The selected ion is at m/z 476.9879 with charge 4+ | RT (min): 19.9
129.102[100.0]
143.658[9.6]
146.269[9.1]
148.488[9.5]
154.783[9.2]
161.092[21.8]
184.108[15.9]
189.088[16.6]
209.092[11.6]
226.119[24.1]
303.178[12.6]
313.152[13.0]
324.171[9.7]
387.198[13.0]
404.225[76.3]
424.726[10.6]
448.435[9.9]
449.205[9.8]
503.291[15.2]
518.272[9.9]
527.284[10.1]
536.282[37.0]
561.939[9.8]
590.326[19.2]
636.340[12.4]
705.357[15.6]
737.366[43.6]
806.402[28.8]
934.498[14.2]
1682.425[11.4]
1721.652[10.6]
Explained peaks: 404.225: y3, 503.291: y4, 590.326: y5, 705.357: y6, 806.402: y7, 934.498: y8, 536.282: y9++, 636.340: y11++, 737.366: y13++, 387.198: y3-NH3, 226.119: b2-H2O, 313.152: b3-H2O, 161.092: int. ST-CO, 189.088: int. ST
Proposed peptide: DKSTSDSLHKTDSVQRT (95%)
Formula: C76H129N25O32
Monoisotopic mass: 1903.9235 Da
Precursor mass error: -0.6 ppm
Explained intensity: 57%
Cleavages seen: 9 of 16
Residues the ladder does not order: D1-T4, S5-D6, S7-L8, Q15-T17

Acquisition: The sample is from Trichoplusia ni. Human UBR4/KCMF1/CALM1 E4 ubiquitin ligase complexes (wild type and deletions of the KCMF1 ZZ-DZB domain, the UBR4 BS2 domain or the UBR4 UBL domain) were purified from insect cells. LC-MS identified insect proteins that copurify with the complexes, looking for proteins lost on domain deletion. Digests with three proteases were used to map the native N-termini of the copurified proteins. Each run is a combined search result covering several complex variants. The digesting enzyme was Asp-N. Run on Orbitrap Exploris 480, fragmented with HCD.